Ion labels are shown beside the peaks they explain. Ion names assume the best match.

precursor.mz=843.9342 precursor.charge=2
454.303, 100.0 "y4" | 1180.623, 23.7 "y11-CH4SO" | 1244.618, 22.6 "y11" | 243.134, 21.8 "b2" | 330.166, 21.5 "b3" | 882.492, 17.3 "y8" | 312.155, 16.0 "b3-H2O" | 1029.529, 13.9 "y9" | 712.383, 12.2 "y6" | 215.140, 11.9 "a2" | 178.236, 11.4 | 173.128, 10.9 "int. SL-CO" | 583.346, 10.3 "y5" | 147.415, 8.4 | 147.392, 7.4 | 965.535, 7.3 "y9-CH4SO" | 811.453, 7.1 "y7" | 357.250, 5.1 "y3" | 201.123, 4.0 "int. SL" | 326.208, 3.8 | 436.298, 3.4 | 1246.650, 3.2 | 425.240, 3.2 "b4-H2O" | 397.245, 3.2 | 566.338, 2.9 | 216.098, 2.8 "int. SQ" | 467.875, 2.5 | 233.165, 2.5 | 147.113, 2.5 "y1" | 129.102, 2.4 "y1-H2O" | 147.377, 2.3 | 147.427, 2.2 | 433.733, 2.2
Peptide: IESLSQM[Oxidation]AVEEPPIK (prob. 99%)
Molecular formula: C73H123N17O26S
Precursor error: -0.4 ppm
Share of listed intensity explained: 85%
Bonds covered: 11 of 14
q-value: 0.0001
Neutral mass: 1685.854 Da

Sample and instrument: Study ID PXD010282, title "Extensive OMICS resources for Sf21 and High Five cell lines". Species in the dataset: Spodoptera frugiperda and Trichoplusia ni. The protease here was trypsin. These are deconvoluted peaks, so an ion of higher charge, the precursor included, can appear at its 1+ m/z.